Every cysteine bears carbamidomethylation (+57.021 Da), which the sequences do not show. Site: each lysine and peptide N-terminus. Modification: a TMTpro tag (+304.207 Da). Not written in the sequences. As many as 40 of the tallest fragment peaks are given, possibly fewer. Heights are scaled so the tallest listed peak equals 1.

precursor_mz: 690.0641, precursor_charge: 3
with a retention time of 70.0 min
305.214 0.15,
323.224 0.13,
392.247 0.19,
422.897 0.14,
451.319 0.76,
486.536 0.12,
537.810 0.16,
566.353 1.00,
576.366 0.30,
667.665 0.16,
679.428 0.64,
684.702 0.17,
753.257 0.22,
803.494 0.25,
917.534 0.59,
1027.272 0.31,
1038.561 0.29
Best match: SLANLNLNNMLDK, almost certain, 99%
Calculated monoisotopic mass: 2067.1644 Da; Explained intensity: 75%; Cleavages seen: 8 of 12; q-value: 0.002; Protein: mRNA decay activator protein ZFP36L2 (ZFP36L2, P47974); Residues: 21-33; Organism: Homo sapiens; Neutral mass: 2067.170 Da; Order not shown by the fragments: L2-A3, N4-L5, N8-M10
Annotation:
305.214 0.15 [tag ion],
323.224 0.13 [?],
392.247 0.19 [b1],
422.897 0.14 [?],
451.319 0.76 [y1],
486.536 0.12 [?],
537.810 0.16 [?],
566.353 1.00 [y2],
576.366 0.30 [b3],
667.665 0.16 [?],
679.428 0.64 [y3],
684.702 0.17 [?],
753.257 0.22 [?],
803.494 0.25 [b5],
917.534 0.59 [b6],
1027.272 0.31 [?],
1038.561 0.29 [y6]

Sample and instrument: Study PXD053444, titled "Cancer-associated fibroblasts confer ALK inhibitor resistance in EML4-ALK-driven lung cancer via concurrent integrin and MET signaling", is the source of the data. Derived from Homo sapiens. Experimental condition: run type: fraction series; extract: whole proteome (no phospho-enrichment); tmt channels: vehicle (DMSO) or ALK inhibitor (AL1), monoculture or coculture with fibroblasts, 4 replicates each; fraction: 24. Enzyme: trypsin. The data come from Q Exactive.